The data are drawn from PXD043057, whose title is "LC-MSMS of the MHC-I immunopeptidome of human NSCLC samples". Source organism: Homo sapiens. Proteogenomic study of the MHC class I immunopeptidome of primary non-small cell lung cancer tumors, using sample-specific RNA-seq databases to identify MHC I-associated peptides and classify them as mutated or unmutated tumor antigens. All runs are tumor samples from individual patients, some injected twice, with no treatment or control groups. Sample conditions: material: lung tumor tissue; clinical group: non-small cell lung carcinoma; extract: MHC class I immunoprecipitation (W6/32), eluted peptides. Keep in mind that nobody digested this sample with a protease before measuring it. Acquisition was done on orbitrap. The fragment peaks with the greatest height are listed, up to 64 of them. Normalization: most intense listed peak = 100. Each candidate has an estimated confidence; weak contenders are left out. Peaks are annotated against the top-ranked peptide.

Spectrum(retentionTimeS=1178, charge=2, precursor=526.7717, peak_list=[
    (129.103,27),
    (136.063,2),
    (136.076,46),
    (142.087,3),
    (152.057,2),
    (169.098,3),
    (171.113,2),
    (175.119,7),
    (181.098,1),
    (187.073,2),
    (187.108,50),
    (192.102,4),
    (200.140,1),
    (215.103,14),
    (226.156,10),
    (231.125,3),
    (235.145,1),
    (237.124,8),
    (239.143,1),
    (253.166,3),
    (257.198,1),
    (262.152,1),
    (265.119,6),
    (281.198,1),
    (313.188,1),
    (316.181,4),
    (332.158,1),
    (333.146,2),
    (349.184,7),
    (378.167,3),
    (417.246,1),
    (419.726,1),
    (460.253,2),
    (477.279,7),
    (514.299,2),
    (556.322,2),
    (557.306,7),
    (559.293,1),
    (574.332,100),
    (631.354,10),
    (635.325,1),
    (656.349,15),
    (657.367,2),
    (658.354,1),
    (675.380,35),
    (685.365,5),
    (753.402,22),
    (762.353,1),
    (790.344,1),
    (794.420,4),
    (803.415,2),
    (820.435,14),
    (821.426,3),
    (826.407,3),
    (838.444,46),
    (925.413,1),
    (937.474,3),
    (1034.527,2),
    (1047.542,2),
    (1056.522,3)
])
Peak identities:
175.12: y1 +R
262.15: y2 +S
349.18: y3 +S
477.28: y4 +K
239.14: y4²⁺
574.33: y5 +P
675.38: y6 +T
838.44: y7 +Y
419.73: y7²⁺
215.10: b2 +DV
378.17: b3 +Y
332.16: y3-NH3
460.25: y4-NH3
556.32: y5-H2O
557.31: y5-NH3
657.37: y6-H2O
658.35: y6-NH3
820.44: y7-H2O
187.11: a2
226.16: int(PK)
237.12: int(YT-CO)
265.12: int(YT)
313.19: int(PKS)
136.08: immonium Y
Shortlist:
  DVYTPKSSR, very strong
Mods: none | Elemental formula: C45H73N13O16 | Theoretical neutral mass: 1051.5298 Da | Precursor error: -0.9 ppm | Cleavages seen: 7 of 8